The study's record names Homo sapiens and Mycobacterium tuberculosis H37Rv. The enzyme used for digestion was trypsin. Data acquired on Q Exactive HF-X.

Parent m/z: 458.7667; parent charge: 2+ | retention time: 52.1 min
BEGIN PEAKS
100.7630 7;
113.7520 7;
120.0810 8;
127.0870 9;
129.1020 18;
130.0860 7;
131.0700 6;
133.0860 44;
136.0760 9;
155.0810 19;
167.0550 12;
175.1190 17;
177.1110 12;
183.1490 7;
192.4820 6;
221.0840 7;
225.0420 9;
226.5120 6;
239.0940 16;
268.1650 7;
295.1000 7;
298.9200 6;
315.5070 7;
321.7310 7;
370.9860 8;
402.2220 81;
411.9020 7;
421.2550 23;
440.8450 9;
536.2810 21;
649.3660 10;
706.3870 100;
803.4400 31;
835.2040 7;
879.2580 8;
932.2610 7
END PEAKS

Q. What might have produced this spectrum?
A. LPGLDFVR (0.99)

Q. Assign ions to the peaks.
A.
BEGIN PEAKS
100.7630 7 [?];
113.7520 7 [?];
120.0810 8 [F immonium];
127.0870 9 [int. PG-CO];
129.1020 18 [?];
130.0860 7 [?];
131.0700 6 [?];
133.0860 44 [?];
136.0760 9 [?];
155.0810 19 [int. PG];
167.0550 12 [?];
175.1190 17 [y1];
177.1110 12 [?];
183.1490 7 [a2];
192.4820 6 [?];
221.0840 7 [?];
225.0420 9 [?];
226.5120 6 [?];
239.0940 16 [?];
268.1650 7 [b3];
295.1000 7 [?];
298.9200 6 [?];
315.5070 7 [?];
321.7310 7 [?];
370.9860 8 [?];
402.2220 81 [y7^2+];
411.9020 7 [?];
421.2550 23 [y3];
440.8450 9 [?];
536.2810 21 [y4];
649.3660 10 [y5];
706.3870 100 [y6];
803.4400 31 [y7];
835.2040 7 [?];
879.2580 8 [?];
932.2610 7 [?]
END PEAKS

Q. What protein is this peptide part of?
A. Phthiotriol/phenolphthiotriol dimycocerosates methyltransferase (Rv2952, P9WIN3, Mycobacterium tuberculosis), residues 126 to 133.

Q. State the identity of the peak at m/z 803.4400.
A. It is y7 at m/z 803.4400: the last 7 residues (PGLDFVR), charge 1+.

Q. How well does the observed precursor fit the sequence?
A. From the calculated m/z, 458.7662, an error of +1.1 ppm follows.

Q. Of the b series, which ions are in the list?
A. b3.